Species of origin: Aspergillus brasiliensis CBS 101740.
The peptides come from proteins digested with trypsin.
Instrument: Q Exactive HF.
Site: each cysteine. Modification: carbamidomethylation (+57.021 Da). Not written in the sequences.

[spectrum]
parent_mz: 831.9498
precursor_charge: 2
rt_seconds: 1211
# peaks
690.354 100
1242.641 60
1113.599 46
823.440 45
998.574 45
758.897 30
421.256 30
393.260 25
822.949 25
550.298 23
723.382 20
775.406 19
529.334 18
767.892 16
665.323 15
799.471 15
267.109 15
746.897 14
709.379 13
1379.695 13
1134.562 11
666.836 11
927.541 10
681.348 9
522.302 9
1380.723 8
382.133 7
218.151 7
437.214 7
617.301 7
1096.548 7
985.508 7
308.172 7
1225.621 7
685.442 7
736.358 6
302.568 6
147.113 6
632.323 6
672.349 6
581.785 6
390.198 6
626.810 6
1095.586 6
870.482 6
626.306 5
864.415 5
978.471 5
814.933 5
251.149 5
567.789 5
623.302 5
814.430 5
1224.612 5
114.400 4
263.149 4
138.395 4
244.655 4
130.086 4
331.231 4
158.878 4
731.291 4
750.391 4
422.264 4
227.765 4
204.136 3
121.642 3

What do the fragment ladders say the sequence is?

The precursor appears at m/z 831.9498 with charge 2+; its neutral mass is 1661.885 Da.

y ladder, starting at 19.018 for water plus a proton, read from the C-terminus:
y1 147.113: +128.095 = K
y2 218.151: +71.038 = A
y3 331.231: +113.080 = L/I
y5 529.334: +198.103 = a gap consistent with P + T
y6 685.442: +156.108 = R
y7 799.471: +114.029 = N
y8 927.541: +128.070 = Q
y9 998.574: +71.033 = A
y10 1113.599: +115.025 = D
y11 1242.641: +129.042 = E
y12 1379.695: +137.054 = H
Delta mass, final y ion to intact peptide (MH+): 283.20 = a gap that this step does not resolve

b series, read from the N-terminus, beginning at a proton (1.007):
b ion 421.256: +420.249 = a gap that this step does not resolve
b ion 550.298: +129.042 = E
b ion 665.323: +115.025 = D
b ion 736.358: +71.035 = A
b ion 864.415: +128.057 = Q
b ion 978.471: +114.056 = N
b ion 1134.562: +156.091 = R

Partial sequence: [gap 283.20]HEDAQNR[gap 198.103]LAK. Read L as L or I.

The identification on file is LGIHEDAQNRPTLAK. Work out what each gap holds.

- LGI: calculated 283.190, observed 283.20
- PT: calculated 198.100, observed 198.103
The whole peptide comes to 1661.885 Da, against 1661.885 measured.

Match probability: 99%
Ions assigned: y(1)-NH3 (130.086) | y(1) (147.113) | y(2) (218.151) | internal IH (251.149) | internal HE (267.109) | internal GIH (308.172) | y(3) (331.231) | internal HED (382.133) | a(4) (393.260) | b(4) (421.256) | internal GIHE (437.214) | a(5) (522.302) | y(5) (529.334) | b(5) (550.298) | b(10)^2 (567.789) | b(6) (665.323) | b(12)^2 (666.836) | y(12)-H2O^2 (681.348) | y(6) (685.442) | y(12)^2 (690.354) | b(13)^2 (723.382) | b(7) (736.358) | y(13)^2 (746.897) | b(14)-NH3^2 (750.391) | b(14)^2 (758.897) | y(14)^2 (775.406) | y(7) (799.471) | p-H2O^2 (822.949) | p-NH3^2 (823.440) | b(8) (864.415) | y(8) (927.541) | b(9) (978.471) | y(9) (998.574) | y(10)-H2O (1095.586) | y(10) (1113.599) | b(10) (1134.562) | y(11)-NH3 (1225.621) | y(11) (1242.641) | y(12) (1379.695)